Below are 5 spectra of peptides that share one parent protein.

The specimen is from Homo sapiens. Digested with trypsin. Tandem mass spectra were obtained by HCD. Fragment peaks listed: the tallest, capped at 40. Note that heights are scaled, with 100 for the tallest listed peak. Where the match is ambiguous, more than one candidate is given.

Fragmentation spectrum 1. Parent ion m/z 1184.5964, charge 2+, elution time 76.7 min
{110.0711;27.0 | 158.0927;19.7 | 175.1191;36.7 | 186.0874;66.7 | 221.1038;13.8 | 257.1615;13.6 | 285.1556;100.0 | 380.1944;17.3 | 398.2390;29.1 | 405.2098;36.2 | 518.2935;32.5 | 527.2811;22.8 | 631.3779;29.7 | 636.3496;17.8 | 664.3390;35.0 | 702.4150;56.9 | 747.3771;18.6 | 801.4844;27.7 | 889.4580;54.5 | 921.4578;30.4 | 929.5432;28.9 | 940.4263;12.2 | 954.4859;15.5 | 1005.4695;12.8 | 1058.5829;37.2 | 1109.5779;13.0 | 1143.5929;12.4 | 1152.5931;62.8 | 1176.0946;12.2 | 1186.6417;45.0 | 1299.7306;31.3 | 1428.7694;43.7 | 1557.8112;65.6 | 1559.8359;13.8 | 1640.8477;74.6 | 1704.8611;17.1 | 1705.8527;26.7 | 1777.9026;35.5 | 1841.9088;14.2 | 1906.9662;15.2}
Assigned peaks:
175.12 → y(1)
405.21 → y(3)
518.29 → y(4)
631.38 → y(5)
702.42 → y(6)
801.48 → y(7)
929.54 → y(8)
1058.58 → y(9)
1186.64 → y(10)
1299.73 → y(11)
1428.77 → y(12)
1557.81 → y(13)
1704.86 → y(14)
1841.91 → y(15)
921.46 → y(15)^2
186.09 → b(2)
285.16 → b(3)
398.24 → b(4)
527.28 → b(5)
664.34 → b(6)
940.43 → b(8)
1640.85 → y(14)-CH4SO
1777.90 → y(15)-CH4SO
889.46 → y(15)-CH4SO^2
747.38 → b(7)-CH4SO
1005.47 → b(9)-CH4SO
158.09 → a(2)
257.16 → a(3)
636.35 → a(6)
1152.59 → p-CH4SO^2
380.19 → internal LEH
110.07 → H immonium
1705.85 → y(14)+i
Putative peptide: NAVLEHM[Oxidation]EELQEQVALLTER, 99%

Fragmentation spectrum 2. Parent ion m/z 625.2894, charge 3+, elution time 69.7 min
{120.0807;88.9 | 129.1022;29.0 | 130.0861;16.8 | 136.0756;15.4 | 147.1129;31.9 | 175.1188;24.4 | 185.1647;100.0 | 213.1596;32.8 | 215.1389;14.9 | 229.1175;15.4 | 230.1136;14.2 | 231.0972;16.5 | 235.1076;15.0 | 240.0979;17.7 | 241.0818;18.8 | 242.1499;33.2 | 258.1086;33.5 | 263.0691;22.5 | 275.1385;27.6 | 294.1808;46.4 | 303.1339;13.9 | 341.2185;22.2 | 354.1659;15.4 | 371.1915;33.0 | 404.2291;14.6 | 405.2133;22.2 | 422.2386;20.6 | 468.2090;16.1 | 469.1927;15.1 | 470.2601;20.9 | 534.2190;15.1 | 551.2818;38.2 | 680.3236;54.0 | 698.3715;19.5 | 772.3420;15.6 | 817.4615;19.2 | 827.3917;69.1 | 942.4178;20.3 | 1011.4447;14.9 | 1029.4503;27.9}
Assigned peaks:
147.11 → y(1)
294.18 → y(2)
422.24 → y(3)
551.28 → y(4)
680.32 → y(5)
827.39 → y(6)
942.42 → y(7)
1029.45 → y(8)
213.16 → b(2)
341.22 → b(3)
470.26 → b(4)
698.37 → b(6)
129.10 → y(1)-H2O
130.09 → y(1)-NH3
404.23 → y(3)-H2O
405.21 → y(3)-NH3
1011.44 → y(8)-H2O
185.16 → a(2)
229.12 → internal LD
230.11 → internal QE-CO
240.10 → internal QE-H2O
242.15 → internal LQ
258.11 → internal QE
263.07 → internal DM[Oxidation]
371.19 → internal LQE
534.22 → internal FEEQ
120.08 → F immonium
Putative peptide: VLQELDM[Oxidation]SDFEEQFK, 99%

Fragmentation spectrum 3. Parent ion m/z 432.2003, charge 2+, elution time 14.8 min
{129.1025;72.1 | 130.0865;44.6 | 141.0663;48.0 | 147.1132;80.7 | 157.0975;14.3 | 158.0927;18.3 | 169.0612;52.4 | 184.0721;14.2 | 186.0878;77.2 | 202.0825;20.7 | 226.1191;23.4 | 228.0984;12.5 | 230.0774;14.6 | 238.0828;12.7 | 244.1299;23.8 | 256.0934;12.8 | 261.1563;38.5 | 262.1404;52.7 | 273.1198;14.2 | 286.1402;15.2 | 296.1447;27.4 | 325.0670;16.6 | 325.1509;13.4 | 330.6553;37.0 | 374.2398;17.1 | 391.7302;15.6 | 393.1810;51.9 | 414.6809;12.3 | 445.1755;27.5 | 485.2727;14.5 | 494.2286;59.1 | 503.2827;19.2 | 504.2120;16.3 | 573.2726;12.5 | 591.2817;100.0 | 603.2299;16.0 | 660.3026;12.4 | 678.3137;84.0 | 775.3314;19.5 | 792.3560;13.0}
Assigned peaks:
147.11 → y(1)
262.14 → y(2)
393.18 → y(3)
494.23 → y(4)
591.28 → y(5)
296.14 → y(5)^2
678.31 → y(6)
792.36 → y(7)
186.09 → b(2)
273.12 → b(3)
129.10 → y(1)-H2O
130.09 → y(1)-NH3
244.13 → y(2)-H2O
573.27 → y(5)-H2O
660.30 → y(6)-H2O
330.66 → y(6)-H2O^2
775.33 → y(7)-NH3
169.06 → b(2)-NH3
256.09 → b(3)-NH3
158.09 → a(2)
184.07 → internal NS-H2O
202.08 → internal NS
286.14 → internal SPT
445.18 → internal PTMD
Putative peptide: ANSPTMDK, 99%

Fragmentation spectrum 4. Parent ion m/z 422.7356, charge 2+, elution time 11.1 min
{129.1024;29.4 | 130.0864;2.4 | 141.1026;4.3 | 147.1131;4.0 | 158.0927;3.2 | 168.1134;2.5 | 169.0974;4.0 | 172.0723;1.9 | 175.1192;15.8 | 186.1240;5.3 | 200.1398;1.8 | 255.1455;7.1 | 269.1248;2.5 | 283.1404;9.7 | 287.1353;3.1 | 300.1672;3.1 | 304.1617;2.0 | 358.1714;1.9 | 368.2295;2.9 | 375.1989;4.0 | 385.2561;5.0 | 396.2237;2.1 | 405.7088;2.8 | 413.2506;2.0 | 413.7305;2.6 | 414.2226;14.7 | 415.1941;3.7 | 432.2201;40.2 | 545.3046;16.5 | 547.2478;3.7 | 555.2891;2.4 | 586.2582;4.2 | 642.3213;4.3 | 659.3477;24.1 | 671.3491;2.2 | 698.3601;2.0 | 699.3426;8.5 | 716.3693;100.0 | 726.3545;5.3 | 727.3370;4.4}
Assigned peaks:
175.12 → y(1)
304.16 → y(2)
375.20 → y(3)
432.22 → y(4)
545.30 → y(5)
659.35 → y(6)
716.37 → y(7)
186.12 → b(2)
300.17 → b(3)
413.25 → b(4)
158.09 → y(1)-NH3
287.14 → y(2)-NH3
358.17 → y(3)-NH3
415.19 → y(4)-NH3
642.32 → y(6)-NH3
698.36 → y(7)-H2O
699.34 → y(7)-NH3
168.11 → b(2)-H2O
169.10 → b(2)-NH3
283.14 → b(3)-NH3
396.22 → b(4)-NH3
385.26 → a(4)
413.73 → p-H2O^2
414.22 → p-NH3^2
172.07 → internal GN
Putative peptide: KGNLGAER, 99%

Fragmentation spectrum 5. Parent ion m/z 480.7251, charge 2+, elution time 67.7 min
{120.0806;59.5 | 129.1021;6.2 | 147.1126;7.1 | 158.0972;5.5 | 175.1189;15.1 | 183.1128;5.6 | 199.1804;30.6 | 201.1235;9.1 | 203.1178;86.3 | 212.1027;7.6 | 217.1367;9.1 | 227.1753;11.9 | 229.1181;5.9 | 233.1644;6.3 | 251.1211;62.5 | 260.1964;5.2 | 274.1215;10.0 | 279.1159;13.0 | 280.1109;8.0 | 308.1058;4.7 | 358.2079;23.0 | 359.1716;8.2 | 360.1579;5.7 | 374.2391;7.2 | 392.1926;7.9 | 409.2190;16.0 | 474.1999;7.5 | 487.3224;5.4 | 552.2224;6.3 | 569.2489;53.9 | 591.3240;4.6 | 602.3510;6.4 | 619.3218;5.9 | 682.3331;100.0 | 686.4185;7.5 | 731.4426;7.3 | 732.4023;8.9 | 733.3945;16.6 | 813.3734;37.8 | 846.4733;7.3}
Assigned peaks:
175.12 → y(1)
409.22 → y(3)
569.25 → y(4)
682.33 → y(5)
813.37 → y(6)
279.12 → b(2)
251.12 → a(2)
274.12 → internal LC[Carbamidomethyl]
280.11 → internal C[Carbamidomethyl]F-CO
308.11 → internal C[Carbamidomethyl]F
120.08 → F immonium
Putative peptide: FMLC[Carbamidomethyl]FSR, 99%

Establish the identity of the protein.
Formin-like protein 1 (FMNL1, O95466).

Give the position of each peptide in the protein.
NAVLEHMEELQEQVALLTER (395-414), VLQELDMSDFEEQFK (668-682), KGNLGAER (724-731), FMLCFSR (784-790), ANSPTMDK (948-955).

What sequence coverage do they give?
A total of 58 of 1100 residues (5%).